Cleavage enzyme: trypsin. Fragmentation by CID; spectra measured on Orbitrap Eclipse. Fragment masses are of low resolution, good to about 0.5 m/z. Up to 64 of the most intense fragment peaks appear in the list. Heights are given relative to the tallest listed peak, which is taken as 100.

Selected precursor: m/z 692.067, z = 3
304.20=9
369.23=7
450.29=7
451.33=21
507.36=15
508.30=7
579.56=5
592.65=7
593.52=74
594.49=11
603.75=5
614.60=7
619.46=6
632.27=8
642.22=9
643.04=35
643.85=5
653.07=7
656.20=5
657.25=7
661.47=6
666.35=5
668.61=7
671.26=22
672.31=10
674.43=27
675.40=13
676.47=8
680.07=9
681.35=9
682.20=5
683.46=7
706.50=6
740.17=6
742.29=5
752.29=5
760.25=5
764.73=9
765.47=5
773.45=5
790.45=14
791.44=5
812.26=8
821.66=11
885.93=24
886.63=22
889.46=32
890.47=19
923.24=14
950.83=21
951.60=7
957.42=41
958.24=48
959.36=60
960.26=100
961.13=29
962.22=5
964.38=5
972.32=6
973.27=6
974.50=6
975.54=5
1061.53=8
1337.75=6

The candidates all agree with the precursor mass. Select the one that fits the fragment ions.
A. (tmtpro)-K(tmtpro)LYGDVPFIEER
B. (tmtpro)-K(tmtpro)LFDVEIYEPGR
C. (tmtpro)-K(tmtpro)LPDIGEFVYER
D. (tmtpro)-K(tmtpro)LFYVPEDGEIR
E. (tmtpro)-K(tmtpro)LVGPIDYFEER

A, namely (tmtpro)-K(tmtpro)LYGDVPFIEER. The b and y ion matches total 13 for A, 5 for B, 7 for C, 3 for D and 7 for E.

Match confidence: firm
Peak assignments: [(304.20, "y2+"), (369.23, "b1++"), (507.36, "b3++"), (593.52, "b5++"), (643.04, "b6++"), (764.73, "b8++"), (790.45, "y6+"), (791.44, "y6+ 13C"), (821.66, "b9++"), (885.93, "b10++"), (889.46, "y7+"), (890.47, "y7+ 13C"), (950.83, "b11++"), (1061.53, "y9+"), (1337.75, "y11+")]